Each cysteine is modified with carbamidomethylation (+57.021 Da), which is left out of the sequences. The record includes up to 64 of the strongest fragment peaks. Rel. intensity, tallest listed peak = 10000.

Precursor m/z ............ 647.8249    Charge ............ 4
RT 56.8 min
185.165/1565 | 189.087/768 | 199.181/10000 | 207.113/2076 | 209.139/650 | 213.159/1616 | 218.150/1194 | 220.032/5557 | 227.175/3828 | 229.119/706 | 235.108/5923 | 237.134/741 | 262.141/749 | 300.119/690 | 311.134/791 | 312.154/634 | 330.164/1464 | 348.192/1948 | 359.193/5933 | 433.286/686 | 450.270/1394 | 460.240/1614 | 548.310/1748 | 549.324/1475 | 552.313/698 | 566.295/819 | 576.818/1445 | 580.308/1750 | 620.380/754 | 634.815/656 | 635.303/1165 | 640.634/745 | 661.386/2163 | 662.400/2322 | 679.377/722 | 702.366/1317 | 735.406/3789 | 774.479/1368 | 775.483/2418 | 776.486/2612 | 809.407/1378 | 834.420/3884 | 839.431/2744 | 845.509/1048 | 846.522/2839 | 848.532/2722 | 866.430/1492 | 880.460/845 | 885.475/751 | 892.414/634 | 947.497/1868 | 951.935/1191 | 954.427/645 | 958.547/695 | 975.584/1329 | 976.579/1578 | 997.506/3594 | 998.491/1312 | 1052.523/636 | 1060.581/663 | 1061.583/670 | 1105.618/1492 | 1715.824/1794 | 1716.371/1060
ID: IIIDTLHVGDAGDSENVHELTPDK (0.90)
Modifications: none
Formula: C111H178N30O41
Theoretical neutral mass: 2587.2766 Da
Mass error: -2.3 ppm
Matched intensity: 29%
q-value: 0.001
Measured neutral mass: 2587.270 Da
Residues the ladder does not order: I3-L6, H7-D13, S14-E15, N16-V17, E19-L20, D23-K24
Labelled peaks: 199.181 (a_2), 227.175 (b_2), 262.141 (y_2), 312.154 (IDT-H2O internal), 330.164 (IDT internal), 359.193 (y_3), 460.240 (y_4), 634.815 (y_11++), 640.634 (y_18+++), 702.366 (y_6), 839.431 (y_7), 866.430 (b_17-H2O++), 951.935 (y_18-NH3++), 1052.523 (y_9)

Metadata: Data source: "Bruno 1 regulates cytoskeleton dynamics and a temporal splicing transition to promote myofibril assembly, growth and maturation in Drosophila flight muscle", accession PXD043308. The biological material was derived from Drosophila melanogaster. Sample details: material: flight muscle. The proteins were cleaved with trypsin. Instrument: Q Exactive HF, HCD.